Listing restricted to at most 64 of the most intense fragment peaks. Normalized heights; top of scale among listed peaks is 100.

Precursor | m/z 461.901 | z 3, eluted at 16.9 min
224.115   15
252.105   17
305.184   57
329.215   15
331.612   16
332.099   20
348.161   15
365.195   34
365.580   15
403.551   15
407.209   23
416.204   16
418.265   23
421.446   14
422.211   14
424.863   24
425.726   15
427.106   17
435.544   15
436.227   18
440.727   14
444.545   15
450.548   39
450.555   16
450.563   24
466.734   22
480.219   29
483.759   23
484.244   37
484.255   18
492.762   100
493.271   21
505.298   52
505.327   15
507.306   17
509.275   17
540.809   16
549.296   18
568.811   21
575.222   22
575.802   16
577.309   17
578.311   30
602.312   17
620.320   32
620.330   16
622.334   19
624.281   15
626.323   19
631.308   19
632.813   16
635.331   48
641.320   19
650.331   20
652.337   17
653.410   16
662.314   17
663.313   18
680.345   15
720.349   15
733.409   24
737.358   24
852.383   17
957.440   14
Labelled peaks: 305.184: y3+ +KGT; 418.265: y4+ +L; 505.298: y5+ +S; 620.320: y6+ +D; 733.409: y7+ +L; 492.762: y9++ +NH; 549.296: y10++ +L; 635.331: y12++ +DG; 632.813: b12++; 602.312: y6-H2O+; 483.759: y9-H2O++; 484.244: y9-NH3++; 568.811: y11-H2O++; 626.323: y12-H2O++; 329.215: internal SLK; 365.195: internal LNH; 480.219: internal NHLD
Proposed peptides:
#1 NDGLNHLDSLKGT (99%)
Mods: none
Chemical formula: C57H94N18O22
Observed mass: 1382.681 Da

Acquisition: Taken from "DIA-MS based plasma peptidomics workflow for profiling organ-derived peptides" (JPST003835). The origin of the sample is Mus musculus. Sample details: material: plasma; extract: endogenous peptide extract. Protease: none. Mass spectrometer: timsTOF HT.